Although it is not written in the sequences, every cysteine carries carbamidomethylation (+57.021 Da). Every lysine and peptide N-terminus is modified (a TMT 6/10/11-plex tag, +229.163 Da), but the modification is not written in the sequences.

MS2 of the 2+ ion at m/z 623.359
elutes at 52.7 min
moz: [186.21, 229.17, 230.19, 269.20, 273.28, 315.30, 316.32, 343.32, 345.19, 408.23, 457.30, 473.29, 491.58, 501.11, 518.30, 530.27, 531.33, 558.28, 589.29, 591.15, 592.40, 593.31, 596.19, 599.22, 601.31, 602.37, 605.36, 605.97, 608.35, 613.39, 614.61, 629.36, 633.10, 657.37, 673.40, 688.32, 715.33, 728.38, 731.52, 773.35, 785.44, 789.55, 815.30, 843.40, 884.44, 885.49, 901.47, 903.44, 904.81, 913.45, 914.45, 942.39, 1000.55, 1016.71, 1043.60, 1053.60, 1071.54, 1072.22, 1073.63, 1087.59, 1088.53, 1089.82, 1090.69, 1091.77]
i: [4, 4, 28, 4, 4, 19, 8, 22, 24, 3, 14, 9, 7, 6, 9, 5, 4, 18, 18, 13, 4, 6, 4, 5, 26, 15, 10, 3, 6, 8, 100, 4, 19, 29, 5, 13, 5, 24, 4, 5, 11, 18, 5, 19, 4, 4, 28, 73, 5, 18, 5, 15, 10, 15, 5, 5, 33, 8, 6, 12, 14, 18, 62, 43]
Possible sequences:
1. INTVAGQSAR, 0.99
Molecular formula: C49[13C]4H93N16[15N]O17; Theoretical neutral mass: 1244.7040 Da; Intensity explained: 46%; Cleavages seen: 9 of 9; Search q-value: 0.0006; Protein match: 6-deoxyerythronolide-B synthase EryA1 (PAPYR_2110, A0ABQ8UUU9); Location: 4664-4673; Protein's organism: Paratrimastix pyriformis
Fragment ions:
ion	m/z
precursor-H2O++	614.61
y9	903.44
b9	1071.54
b4	657.37
b5	728.38
b1	343.32
a1	315.30
y6	589.29
b7	913.45
b3	558.28
b2	457.30
y7	688.32
b6	785.44
b8	1000.55
y5	518.30
a9	1043.60
b9-H2O	1053.60
b7 iso1	914.45
a3	530.27
y2-NH3	229.17
a4	629.36

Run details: Sampled organism(s): Paratrimastix pyriformis. The sample: material: cells; tmt channels: differential centrifugation subcellular fractions (LOPIT). Proteolytic enzyme: trypsin. Note that the data were acquired on Orbitrap Fusion with CID fragmentation. MS2 resolution: low (0.5 m/z tolerance).